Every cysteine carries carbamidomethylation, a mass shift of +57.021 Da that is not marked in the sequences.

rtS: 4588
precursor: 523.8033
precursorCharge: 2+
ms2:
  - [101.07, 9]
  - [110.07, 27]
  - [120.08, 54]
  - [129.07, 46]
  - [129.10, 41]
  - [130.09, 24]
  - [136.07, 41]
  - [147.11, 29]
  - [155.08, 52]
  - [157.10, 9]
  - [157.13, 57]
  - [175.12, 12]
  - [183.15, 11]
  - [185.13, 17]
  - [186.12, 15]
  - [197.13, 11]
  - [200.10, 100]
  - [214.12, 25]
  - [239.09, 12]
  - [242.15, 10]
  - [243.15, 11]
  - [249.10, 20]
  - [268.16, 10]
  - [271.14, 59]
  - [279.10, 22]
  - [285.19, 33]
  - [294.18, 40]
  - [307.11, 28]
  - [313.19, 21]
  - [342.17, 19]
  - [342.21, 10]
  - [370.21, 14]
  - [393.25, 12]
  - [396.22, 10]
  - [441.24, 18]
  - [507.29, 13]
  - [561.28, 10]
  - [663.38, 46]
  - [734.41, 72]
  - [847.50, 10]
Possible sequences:
- AGAIAGVNVFK 99%
Modified residues: none | Molecular formula: C48H79N13O13 | Calculated mass: 1045.5920 Da | Backbone bonds with an ion: 9 of 10 | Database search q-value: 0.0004 | Precursor neutral mass: 1045.592 Da
Assignments:
200.10,b3
734.41,y7
271.14,internal GVN
157.13,internal AI-CO
120.08,F immonium
663.38,y6
129.07,b2
129.10,y1-H2O
294.18,y2
285.19,a4
147.11,y1
214.12,internal VN
130.09,y1-NH3
313.19,b4
342.17,internal AGVN
441.24,b6
185.13,internal AI
186.12,internal VN-CO
370.21,internal GVNV
507.29,y4
393.25,y3
242.15,internal GAI
847.50,y8
101.07,a2
157.10,internal GV

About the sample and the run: The protease here was trypsin. Fragmentation: HCD; instrument: Q Exactive.